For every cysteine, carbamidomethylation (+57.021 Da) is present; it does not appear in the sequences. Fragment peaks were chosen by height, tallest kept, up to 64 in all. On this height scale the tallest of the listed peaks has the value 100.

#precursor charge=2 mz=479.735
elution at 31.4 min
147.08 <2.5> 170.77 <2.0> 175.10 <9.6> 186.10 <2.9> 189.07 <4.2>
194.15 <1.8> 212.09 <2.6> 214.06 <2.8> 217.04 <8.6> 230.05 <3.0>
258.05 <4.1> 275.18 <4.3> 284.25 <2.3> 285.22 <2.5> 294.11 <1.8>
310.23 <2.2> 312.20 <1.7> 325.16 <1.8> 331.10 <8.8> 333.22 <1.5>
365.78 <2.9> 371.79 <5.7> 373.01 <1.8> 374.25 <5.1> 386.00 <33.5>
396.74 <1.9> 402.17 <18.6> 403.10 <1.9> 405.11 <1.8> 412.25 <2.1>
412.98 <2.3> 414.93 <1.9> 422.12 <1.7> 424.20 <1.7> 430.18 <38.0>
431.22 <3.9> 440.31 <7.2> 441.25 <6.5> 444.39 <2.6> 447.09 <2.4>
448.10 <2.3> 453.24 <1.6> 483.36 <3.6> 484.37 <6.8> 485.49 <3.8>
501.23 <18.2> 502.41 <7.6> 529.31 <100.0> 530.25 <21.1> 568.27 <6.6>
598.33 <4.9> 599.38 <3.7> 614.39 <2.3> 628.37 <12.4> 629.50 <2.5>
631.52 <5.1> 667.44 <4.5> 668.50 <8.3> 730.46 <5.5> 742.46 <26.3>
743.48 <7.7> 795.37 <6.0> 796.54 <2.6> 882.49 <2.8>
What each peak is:
- y1, 175.10
- a2, 189.07
- b2, 217.04
- b3, 331.10
- y7^2, 371.79
- a4, 402.17
- b4-H2O, 412.25
- b4, 430.18
- b4+i, 431.22
- y4-H2O, 440.31
- b5, 501.23
- b5+i, 502.41
- y5, 529.31
- y5+i, 530.25
- b6, 598.33
- y6, 628.37
- y6+i, 629.50
- y7, 742.46
- y7+i, 743.48
Ranked matches:
- SENVAPADR: confident
Modified residues: none
Chemical formula: C38H63N13O16
Theoretical neutral mass: 957.4516 Da
Share of listed intensity explained: 64%
Cleavages seen: 6 of 8
Taxon: Bos taurus
Stretches of unproven order: S1-E2, A7-D8

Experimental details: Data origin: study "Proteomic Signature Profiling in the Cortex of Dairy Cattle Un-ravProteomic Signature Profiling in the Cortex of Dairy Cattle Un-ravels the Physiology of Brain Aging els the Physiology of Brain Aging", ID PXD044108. The biological source of the sample is Bos taurus. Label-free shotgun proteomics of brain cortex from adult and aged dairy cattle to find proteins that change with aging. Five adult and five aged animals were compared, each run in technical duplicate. Experimental condition: material: brain cortex; health: healthy; treatment: adult (7-12 years). Digestion enzyme: trypsin. Which instrument and fragmentation? LTQ Orbitrap and CID. Fragment tolerance: 0.5 m/z.